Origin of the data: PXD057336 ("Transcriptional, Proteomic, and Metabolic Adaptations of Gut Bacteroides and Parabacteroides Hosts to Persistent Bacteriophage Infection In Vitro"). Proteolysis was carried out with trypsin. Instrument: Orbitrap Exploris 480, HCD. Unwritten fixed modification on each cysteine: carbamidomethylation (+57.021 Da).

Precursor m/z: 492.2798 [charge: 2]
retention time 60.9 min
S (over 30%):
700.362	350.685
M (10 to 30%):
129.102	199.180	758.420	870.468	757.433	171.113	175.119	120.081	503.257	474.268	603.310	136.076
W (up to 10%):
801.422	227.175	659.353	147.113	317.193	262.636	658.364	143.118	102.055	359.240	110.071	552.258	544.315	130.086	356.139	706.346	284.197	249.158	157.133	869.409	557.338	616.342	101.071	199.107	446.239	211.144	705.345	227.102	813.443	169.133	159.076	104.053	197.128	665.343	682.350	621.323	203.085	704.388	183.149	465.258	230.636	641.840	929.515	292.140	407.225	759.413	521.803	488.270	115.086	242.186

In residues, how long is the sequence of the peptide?
9 amino acid residues.

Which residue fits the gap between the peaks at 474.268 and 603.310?
The gap is 129.042, which matches glutamate (E), residue mass 129.043.

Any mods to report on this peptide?
No.

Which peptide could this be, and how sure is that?
IGIPEDAIR 0.99

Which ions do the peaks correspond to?
102.055 = immonium E, 143.118 = a2, 171.113 = b2, 175.119 = y1, 183.149 = int. IP-CO, 199.107 = int. PE-CO, 211.144 = int. IP, 227.102 = int. PE, 284.197 = b3, 350.685 = y6^2, 359.240 = y3, 407.225 = y7^2, 474.268 = y4, 603.310 = y5, 682.350 = y6-H2O, 700.362 = y6, 813.443 = y7, 870.468 = y8
Probably mixed in: AM[+15.9949]HPVLEELKGQIGEAAR [z=4] - 317.193 = y3, 356.139 = b3, 446.239 = y4, 503.257 = y5, 552.258 = b5, 616.342 = y6, 665.343 = b6, 801.422 = y8, 929.515 = y9